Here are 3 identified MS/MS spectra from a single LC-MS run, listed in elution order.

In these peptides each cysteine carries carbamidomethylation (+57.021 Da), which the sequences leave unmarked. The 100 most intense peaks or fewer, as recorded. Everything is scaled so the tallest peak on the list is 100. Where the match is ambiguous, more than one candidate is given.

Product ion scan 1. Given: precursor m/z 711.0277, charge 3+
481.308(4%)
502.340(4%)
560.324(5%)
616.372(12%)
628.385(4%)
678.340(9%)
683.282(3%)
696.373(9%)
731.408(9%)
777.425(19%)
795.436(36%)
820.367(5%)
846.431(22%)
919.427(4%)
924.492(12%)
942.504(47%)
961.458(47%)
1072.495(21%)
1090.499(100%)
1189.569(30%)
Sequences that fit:
  EGGAKPVGVFVEDDDNTILR - very likely
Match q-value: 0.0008
Identified fragments: {"616.372": "y5", "696.373": "b8", "731.408": "y6", "777.425": "b9-H2O", "795.436": "b9", "846.431": "y7", "924.492": "b10-H2O", "942.504": "b10", "961.458": "y8", "1072.495": "y9-H2O", "1090.499": "y9", "1189.569": "y10"}

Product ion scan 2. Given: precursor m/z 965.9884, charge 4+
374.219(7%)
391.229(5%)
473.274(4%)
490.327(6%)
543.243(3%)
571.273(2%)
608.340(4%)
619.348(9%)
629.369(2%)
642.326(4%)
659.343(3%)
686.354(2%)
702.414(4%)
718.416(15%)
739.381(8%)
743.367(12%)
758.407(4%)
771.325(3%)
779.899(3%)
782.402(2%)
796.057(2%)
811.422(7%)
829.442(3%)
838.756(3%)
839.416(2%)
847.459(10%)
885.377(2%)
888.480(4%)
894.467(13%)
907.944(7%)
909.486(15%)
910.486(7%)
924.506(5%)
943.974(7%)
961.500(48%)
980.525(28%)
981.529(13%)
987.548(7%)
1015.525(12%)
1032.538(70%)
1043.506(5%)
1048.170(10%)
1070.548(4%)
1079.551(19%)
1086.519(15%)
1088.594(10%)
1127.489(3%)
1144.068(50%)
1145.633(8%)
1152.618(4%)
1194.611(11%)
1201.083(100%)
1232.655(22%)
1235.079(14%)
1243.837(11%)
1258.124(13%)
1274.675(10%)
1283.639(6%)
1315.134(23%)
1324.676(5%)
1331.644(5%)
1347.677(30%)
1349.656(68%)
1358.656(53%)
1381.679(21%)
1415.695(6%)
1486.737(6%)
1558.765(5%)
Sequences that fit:
  TKPYLVGEVTWLEDRPSGEENLDSLANEVEVLMK - near certain
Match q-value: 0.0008
Identified fragments: {"473.274": "y4-NH3", "619.348": "y5", "659.343": "int. PYLVGE", "702.414": "b6", "718.416": "y6", "829.442": "y7-H2O", "838.756": "b22^3", "847.459": "y7", "888.480": "b8", "894.467": "b15^2", "907.944": "y16-H2O^2", "961.500": "y8", "987.548": "b9", "1032.538": "y9", "1070.548": "b19-H2O^2", "1079.551": "b19^2", "1088.594": "b10", "1144.068": "b20^2", "1145.633": "y10", "1201.083": "b21^2", "1232.655": "y11", "1274.675": "b11", "1315.134": "b23^2", "1347.677": "y12", "1349.656": "b24-H2O^2", "1358.656": "b24^2"}

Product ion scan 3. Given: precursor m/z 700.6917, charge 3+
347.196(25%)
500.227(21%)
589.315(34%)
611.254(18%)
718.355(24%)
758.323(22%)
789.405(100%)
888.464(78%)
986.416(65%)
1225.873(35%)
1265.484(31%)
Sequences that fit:
  QLEEEEIDIIVAEIEAEK - very likely
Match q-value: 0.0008
Identified fragments: {"347.196": "y3", "500.227": "b4", "589.315": "y5", "611.254": "b5-H2O", "718.355": "y6", "758.323": "b6", "789.405": "y7", "888.464": "y8", "986.416": "b8"}

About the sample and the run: The sample was taken from Arabidopsis thaliana. Sample details: material: rosette leaf, StrepTactin affinity eluate. The digesting enzyme was trypsin. Recorded on Q Exactive.